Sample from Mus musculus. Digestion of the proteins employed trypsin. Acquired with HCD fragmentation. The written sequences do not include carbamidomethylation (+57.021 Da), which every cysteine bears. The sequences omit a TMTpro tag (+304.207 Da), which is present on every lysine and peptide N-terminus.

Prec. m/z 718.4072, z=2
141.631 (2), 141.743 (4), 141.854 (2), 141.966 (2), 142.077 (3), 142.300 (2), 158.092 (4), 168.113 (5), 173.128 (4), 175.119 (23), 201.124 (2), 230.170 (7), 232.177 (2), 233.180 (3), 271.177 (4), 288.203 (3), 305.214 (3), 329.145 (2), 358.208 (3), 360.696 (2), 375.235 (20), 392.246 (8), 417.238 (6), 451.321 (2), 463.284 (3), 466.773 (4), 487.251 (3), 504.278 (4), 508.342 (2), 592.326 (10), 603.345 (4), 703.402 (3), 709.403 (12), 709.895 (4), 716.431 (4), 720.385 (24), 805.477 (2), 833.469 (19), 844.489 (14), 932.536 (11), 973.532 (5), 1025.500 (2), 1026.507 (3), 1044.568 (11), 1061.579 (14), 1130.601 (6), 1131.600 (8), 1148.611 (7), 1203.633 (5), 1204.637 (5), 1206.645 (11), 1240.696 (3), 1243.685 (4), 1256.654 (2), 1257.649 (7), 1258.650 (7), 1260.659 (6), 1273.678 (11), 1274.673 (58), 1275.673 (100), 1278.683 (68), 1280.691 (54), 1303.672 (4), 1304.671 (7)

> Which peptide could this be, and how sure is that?
  SAEQIVESIR: near certain

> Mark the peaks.
y1 at 175.119, y2 at 288.203, y3 at 375.235, y4 at 504.278, y5 at 603.345, y6 at 716.431, y7 at 844.489, y8 at 973.532, y9 at 1044.568, b1 at 392.246, b2 at 463.284, b3 at 592.326, b4 at 720.385, b5 at 833.469, b6 at 932.536, b7 at 1061.579, b8 at 1148.611, y1-17 at 158.092, y2-17 at 271.177, y3-17 at 358.208, y4-17 at 487.251, b8-18 at 1130.601, b9-18 at 1243.685, a5 at 805.477, parent-18(2+) at 709.403, parent-17(2+) at 709.895, internal AEQ at 329.145, whole tag at 305.214, b8-18 iso1 at 1131.600

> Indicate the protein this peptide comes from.
Protein SCO2 homolog, mitochondrial (Sco2, Q8VCL2), residues 235 to 244.

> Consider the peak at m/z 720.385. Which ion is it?
Ion: b4. m/z: 720.385. Corresponds to the first 4 residues (SAEQ), charge 1+.